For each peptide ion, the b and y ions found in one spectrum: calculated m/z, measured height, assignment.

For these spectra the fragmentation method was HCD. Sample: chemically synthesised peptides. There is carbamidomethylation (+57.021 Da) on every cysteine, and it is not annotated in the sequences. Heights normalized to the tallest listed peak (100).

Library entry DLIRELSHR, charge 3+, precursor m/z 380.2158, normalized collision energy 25
455.764   100 <y_7++>
399.210   24 <y_3>
399.222   24 <y_6++>
512.307   8 <y_8++>
627.346   6 <b_5>
175.119   6 <y_1>
229.118   5 <b_2>
342.202   4 <b_3>
312.178   4 <y_2>
200.109   2 <y_3++>
314.177   1 <b_5++>
641.337   1 <y_5>
256.651   1 <y_4++>
740.430   1 <b_6>
156.593   1 <y_2++>
498.303   1 <b_4>
249.655   1 <b_4++>
827.462   1 <b_7>
370.719   1 <b_6++>

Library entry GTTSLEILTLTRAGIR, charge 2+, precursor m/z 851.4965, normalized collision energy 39
175.119   100 <y_1>
557.359   38 <y_10++>
416.262   19 <y_4>
772.462   17 <y_14++>
159.076   16 <b_2>
721.938   13 <y_13++>
1000.626   13 <y_9>
1242.753   12 <y_11>
1113.710   11 <y_10>
887.542   10 <y_8>
702.367   10 <b_7>
589.283   8 <b_6>
347.156   8 <b_4>

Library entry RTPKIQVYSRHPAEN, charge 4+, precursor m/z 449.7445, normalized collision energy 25
555.306   100 <b_14+++>
512.292   70 <b_13+++>
456.262   69 <b_11+++>
133.061   36 <y_1>
430.193   11 <y_4>
488.613   10 <b_12+++>
483.304   9 <b_4>
683.889   8 <b_11++>
615.359   7 <b_10++>
262.103   6 <y_2>
410.575   5 <b_10+++>
298.698   4 <b_5++>
412.261   3 <b_7++>
600.791   3 <y_10++>
438.558   3 <y_11+++>
242.154   2 <b_6+++>
242.156   2 <b_4++>
536.762   2 <y_9++>
258.156   2 <b_2>
362.727   2 <b_6++>
657.333   1 <y_11++>
596.388   1 <b_5>
333.140   1 <y_3>
487.228   1 <y_8++>
493.793   1 <b_8++>
513.607   1 <y_13+++>
724.446   1 <b_6>
973.449   1 <y_8>
810.385   1 <y_7>

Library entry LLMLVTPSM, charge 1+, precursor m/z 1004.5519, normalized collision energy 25
671.416   100 <b_6>
435.191   90 <y_4>
334.143   62 <y_3>
358.216   54 <b_3>
570.368   53 <b_5>
471.300   52 <b_4>
227.175   12 <b_2>
534.259   9 <y_5>
778.384   7 <y_7>
647.343   7 <y_6>
237.090   6 <y_2>
768.469   5 <b_7>
855.501   4 <b_8>

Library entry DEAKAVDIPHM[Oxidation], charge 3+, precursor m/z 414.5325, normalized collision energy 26
400.165   100 <y_3>
729.341   39 <b_7>
499.260   33 <y_9++>
245.077   20 <b_2>
628.276   18 <y_5>
303.112   15 <y_2>
515.246   11 <b_5>
798.381   11 <y_7>
200.586   10 <y_3++>
513.249   9 <y_4>
463.742   6 <y_8++>
614.314   6 <b_6>
727.344   6 <y_6>
365.174   5 <b_7++>
166.053   4 <y_1>
444.209   3 <b_4>
316.114   3 <b_3>
257.128   1 <y_4++>
842.425   1 <b_8>

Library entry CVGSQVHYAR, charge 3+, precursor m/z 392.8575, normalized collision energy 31
546.278   100 <y_4>
459.233   81 <y_8++>
409.219   48 <y_3>
645.347   40 <y_5>
273.643   26 <y_4++>
430.722   24 <y_7++>
175.119   20 <y_1>
246.156   12 <y_2>
508.767   12 <y_9++>
323.177   11 <y_5++>
260.106   10 <b_2>
773.405   9 <y_6>
917.459   4 <y_8>
317.128   2 <b_3>

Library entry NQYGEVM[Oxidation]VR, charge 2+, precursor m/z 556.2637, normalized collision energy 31
869.419   100 <y_7>
706.355   88 <y_6>
243.109   64 <b_2>
520.291   22 <y_4>
406.172   16 <b_3>
421.223   13 <y_3>
649.334   12 <y_5>
175.119   7 <y_1>
274.187   5 <y_2>
435.213   3 <y_7++>
499.242   1 <y_8++>
997.477   1 <y_8>
260.649   1 <y_4++>

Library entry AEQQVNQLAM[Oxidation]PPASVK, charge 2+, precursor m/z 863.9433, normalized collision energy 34
598.356   100 <y_6>
816.428   13 <y_8>
1171.614   12 <y_11>
329.146   11 <b_3>
457.204   11 <b_4>
745.391   11 <y_7>
501.303   10 <y_5>
201.087   9 <b_2>
929.512   9 <y_9>
556.273   6 <b_5>
333.213   6 <y_3>
1270.682   4 <y_12>
147.113   4 <y_1>
670.315   3 <b_6>
911.458   3 <b_8>
246.181   3 <y_2>
1057.571   2 <y_10>
798.374   2 <b_7>
404.250   2 <y_4>
982.495   2 <b_9>
1398.741   1 <y_13>

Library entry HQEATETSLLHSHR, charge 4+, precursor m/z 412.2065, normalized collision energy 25
475.762   100 <y_8++>
395.167   55 <b_3>
466.204   47 <b_4>
540.283   42 <y_9++>
425.238   41 <y_7++>
536.269   34 <y_4>
399.210   31 <y_3>
590.807   21 <y_10++>
266.125   18 <b_2>
649.353   16 <y_5>
325.180   15 <y_5++>
284.130   14 <b_5++>
268.638   14 <y_4++>
175.119   13 <y_1>
567.252   12 <b_5>
381.722   11 <y_6++>
696.295   10 <b_6>
762.437   5 <y_6>
317.510   5 <y_8+++>
312.178   5 <y_2>
394.207   2 <y_10+++>
233.606   2 <b_4++>

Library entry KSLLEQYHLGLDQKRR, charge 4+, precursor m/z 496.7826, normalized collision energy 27
619.343   100 <y_15+++>
294.190   45 <y_4++>
552.637   44 <y_13+++>
561.828   34 <y_9++>
828.452   32 <y_13++>
590.332   31 <y_14+++>
771.910   30 <y_12++>
436.757   25 <y_7++>
643.360   22 <y_10++>
699.375   22 <b_12++>
707.389   17 <y_11++>
500.267   16 <b_8++>
374.888   14 <y_9+++>
514.943   11 <y_12+++>
175.119   9 <y_1>
429.242   8 <y_10+++>
509.272   7 <b_13+++>
862.467   6 <b_7>
216.134   4 <b_2>
556.809   3 <b_9++>
587.374   3 <y_4>
763.404   3 <b_13++>
442.302   3 <b_4>
471.928   3 <y_11+++>
286.176   2 <b_5++>
329.218   2 <b_3>

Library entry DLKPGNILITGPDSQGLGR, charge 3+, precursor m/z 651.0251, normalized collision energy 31
987.485   100 <y_10>
829.416   83 <y_8>
886.438   80 <y_9>
738.414   75 <b_7>
415.212   49 <y_8++>
851.499   47 <b_8>
617.337   47 <y_6>
625.330   35 <b_6>
1100.569   32 <y_11>
402.246   22 <y_4>
732.363   20 <y_7>
443.723   20 <y_9++>
369.711   13 <b_7++>
494.246   11 <y_10++>
426.253   11 <b_8++>
530.305   10 <y_5>
964.583   10 <b_9>
232.140   10 <y_2>
175.119   6 <y_1>
1213.654   4 <y_12>
1065.630   3 <b_10>
533.319   3 <b_10++>
229.118   3 <b_2>
1122.652   3 <b_11>
550.788   3 <y_11++>
357.213   3 <b_3>
345.224   2 <y_3>
313.169   2 <b_6++>
861.979   2 <y_17++>
482.795   1 <b_9++>
749.405   1 <y_15++>

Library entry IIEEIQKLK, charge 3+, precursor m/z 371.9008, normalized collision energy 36
147.113   100 <y_1>
260.197   85 <y_2>
388.292   79 <y_3>
629.434   58 <y_5>
516.350   50 <y_4>
758.477   49 <y_6>
887.520   48 <y_7>
227.175   31 <b_2>
356.218   6 <b_3>

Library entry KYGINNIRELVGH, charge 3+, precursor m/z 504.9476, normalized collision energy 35
156.077   100 <y_1>
213.098   71 <y_2>
611.339   23 <y_11++>
692.870   18 <y_12++>
312.167   10 <y_3>
526.286   8 <y_9++>
1051.564   7 <y_9>
710.394   5 <y_6>
292.166   4 <b_2>
601.338   4 <b_10++>
582.828   4 <y_10++>
679.383   4 <b_12++>
544.796   4 <b_9++>
937.521   3 <y_8>
425.251   2 <y_4>
823.478   2 <y_7>
469.264   2 <y_8++>
554.293   1 <y_5>
650.872   1 <b_11++>
1201.669   1 <b_10>
462.271   1 <b_4>
412.243   1 <y_7++>
480.275   1 <b_8++>
349.187   1 <b_3>
690.357   1 <b_6>
1221.670   1 <y_11>
576.314   1 <b_5>
1164.648   1 <y_10>
355.701   1 <y_6++>
803.441   1 <b_7>
959.542   1 <b_8>
345.682   1 <b_6++>

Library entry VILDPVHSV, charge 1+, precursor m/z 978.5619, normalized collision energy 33
342.177   100 <y_3>
538.298   66 <y_5>
213.160   27 <b_2>
441.271   22 <b_4>
637.392   14 <b_6>
774.451   13 <b_7>
861.483   10 <b_8>
766.409   9 <y_7>
653.325   8 <y_6>
879.493   5 <y_8>